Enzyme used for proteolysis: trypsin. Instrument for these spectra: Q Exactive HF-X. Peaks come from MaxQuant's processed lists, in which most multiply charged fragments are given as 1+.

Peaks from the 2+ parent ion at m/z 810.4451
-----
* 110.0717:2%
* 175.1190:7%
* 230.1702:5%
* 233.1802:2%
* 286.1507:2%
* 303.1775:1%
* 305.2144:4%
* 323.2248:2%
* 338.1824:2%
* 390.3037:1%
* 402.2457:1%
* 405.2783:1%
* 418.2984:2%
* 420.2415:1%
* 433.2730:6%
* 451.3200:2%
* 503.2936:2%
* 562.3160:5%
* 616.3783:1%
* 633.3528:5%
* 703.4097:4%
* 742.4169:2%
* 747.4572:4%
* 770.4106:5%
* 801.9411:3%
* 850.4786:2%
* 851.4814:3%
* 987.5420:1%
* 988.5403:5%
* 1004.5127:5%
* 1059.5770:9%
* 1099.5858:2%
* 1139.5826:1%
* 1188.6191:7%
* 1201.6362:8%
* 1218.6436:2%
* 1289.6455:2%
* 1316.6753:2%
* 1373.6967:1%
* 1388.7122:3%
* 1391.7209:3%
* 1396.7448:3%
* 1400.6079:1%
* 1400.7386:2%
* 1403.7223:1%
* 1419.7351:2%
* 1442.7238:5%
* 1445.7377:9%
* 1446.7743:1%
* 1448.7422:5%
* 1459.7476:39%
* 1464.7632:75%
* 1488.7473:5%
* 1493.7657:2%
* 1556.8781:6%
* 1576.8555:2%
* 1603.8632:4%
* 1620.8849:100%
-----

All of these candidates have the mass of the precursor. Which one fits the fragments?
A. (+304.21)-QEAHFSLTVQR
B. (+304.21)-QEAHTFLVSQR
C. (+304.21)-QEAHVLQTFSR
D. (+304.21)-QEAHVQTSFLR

Answer A: (+304.21)-QEAHFSLTVQR.

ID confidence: 0.99
Assignments:
  110.07 imm. H
  175.12 y1
  286.15 y2-NH3
  303.18 y2
  305.21 whole tag
  402.25 y3
  405.28 a1
  433.27 b1
  503.29 y4
  562.32 b2
  616.38 y5
  633.35 b3
  703.41 y6
  742.42 a4
  770.41 b4
  850.48 y7
  987.54 y8
  1004.51 b6
  1099.59 b7-H2O
  1218.64 b8